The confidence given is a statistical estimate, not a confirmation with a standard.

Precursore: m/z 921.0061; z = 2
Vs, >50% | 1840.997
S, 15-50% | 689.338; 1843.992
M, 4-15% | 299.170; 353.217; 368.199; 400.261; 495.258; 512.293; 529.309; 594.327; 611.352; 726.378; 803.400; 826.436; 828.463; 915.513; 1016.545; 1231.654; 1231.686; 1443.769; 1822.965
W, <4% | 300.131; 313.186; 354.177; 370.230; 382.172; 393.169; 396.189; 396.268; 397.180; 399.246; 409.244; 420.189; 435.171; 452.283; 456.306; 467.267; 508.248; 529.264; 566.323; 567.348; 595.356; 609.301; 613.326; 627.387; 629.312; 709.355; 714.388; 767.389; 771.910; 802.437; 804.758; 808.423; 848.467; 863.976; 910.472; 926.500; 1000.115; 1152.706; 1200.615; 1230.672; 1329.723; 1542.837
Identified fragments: b4 at 299.170, internal-VNV at 313.186, y3 at 400.261, b6-NH3 at 495.258, b6 at 512.293, y4 at 529.309, b7-NH3 at 594.327, b7 at 611.352, y5 at 689.338, b8-NH3 at 709.355, b8 at 726.378, y13(2+) at 771.910, y6 at 802.437, b9-NH3 at 808.423, y14(2+) at 828.463, y15(2+) at 863.976, y7 at 915.513, b10 at 926.500, y8 at 1016.545, y10 at 1230.672, y10 iso1 at 1231.686, y11 at 1329.723, y12 at 1443.769, y13 at 1542.837, p at 1840.997
First choice: GGALVNVDVTLIC(cam)ERPK
Est. probability: 0.99
Competing matches: none
Modified residues: carbamidomethylation on C13 | Molecular formula: C79H137N23O25S | Monoisotopic mass: 1839.9877 Da | Error: +5.4 ppm | Share of listed intensity explained: 62% | Bonds covered: 13 of 16 | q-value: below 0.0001 | Precursor neutral mass: 1839.998 Da

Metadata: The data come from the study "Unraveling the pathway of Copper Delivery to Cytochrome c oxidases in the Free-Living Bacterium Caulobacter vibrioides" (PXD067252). The sample was prepared from Caulobacter vibrioides NA1000. Sample conditions: strain: NA1000; material: whole cells. Cleaved with trypsin. These spectra were measured on timsTOF Pro.